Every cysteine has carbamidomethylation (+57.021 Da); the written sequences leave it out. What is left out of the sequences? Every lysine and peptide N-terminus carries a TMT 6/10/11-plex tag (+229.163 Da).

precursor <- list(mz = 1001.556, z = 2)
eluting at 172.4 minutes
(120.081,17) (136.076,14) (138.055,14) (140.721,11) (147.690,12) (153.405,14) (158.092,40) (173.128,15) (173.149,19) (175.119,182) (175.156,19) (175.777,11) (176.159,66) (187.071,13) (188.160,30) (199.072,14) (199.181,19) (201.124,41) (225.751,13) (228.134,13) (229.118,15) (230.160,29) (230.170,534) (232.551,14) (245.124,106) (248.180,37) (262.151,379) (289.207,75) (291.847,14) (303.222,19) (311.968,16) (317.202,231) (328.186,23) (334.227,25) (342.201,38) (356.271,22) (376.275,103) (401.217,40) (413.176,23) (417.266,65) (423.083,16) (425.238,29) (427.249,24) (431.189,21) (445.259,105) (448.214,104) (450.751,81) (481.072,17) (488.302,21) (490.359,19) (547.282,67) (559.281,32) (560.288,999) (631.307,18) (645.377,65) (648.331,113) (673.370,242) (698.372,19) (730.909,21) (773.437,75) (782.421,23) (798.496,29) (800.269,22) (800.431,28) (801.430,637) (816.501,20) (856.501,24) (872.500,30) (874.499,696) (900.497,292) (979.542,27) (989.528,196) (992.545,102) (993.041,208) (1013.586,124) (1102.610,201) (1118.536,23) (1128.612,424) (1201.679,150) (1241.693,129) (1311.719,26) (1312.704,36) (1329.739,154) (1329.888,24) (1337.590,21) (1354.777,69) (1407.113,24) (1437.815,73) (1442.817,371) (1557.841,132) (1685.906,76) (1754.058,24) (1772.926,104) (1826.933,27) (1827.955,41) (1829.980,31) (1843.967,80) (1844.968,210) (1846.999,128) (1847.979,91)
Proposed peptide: SQDLQVIDLLTVGESR [confident, 99%]
Modifications: only the fixed ones
Formula: C83[13C]4H149N22[15N]O30
Explained intensity: 80%
Backbone bonds with an ion: 14 of 15
Termini: one end was not made by the enzyme
Order not shown by the fragments: G13-E14
Peak identities: y1+ at 175.119, y2+ at 262.151, y4+ at 448.214, y5+ at 547.282, y6+ at 648.331, y8+ at 874.499, y9+ at 989.528, y10+ at 1102.610, y11+ at 1201.679, y12+ at 1329.739, y13+ at 1442.817, y14+ at 1557.841, y15+ at 1685.906, b1+ at 317.202, b2+ at 445.259, b3+ at 560.288, b4+ at 673.370, b5+ at 801.430, b6+ at 900.497, b7+ at 1013.586, b8+ at 1128.612, b9+ at 1241.693, b10+ at 1354.777, y1-NH3+ at 158.092, y2-NH3+ at 245.124, y4-NH3+ at 431.189, y6-NH3+ at 631.307, y12-H2O+ at 1311.719, y12-NH3+ at 1312.704, b2-H2O+ at 427.249, b11-H2O+ at 1437.815, a1+ at 289.207, a2+ at 417.266, a4+ at 645.377, a5+ at 773.437, a6+ at 872.500, prec-H2O++ at 992.545, prec-NH3++ at 993.041, internal-TV-CO at 173.128, internal-GE at 187.071, internal-TV at 201.124, internal-QV at 228.134, internal-DL at 229.118, internal-VID at 328.186, internal-IDL at 342.201, cleaved tag at 230.170

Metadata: The sample was prepared from Homo sapiens. Experimental condition: material: lung tissue; clinical group: never-smoker lung adenocarcinoma without EGFR or ALK alteration; extract: tryptic peptides, high-pH reversed-phase fraction, global proteome; fraction: 15. The peptides result from digestion with trypsin. Instrument: Q Exactive, HCD.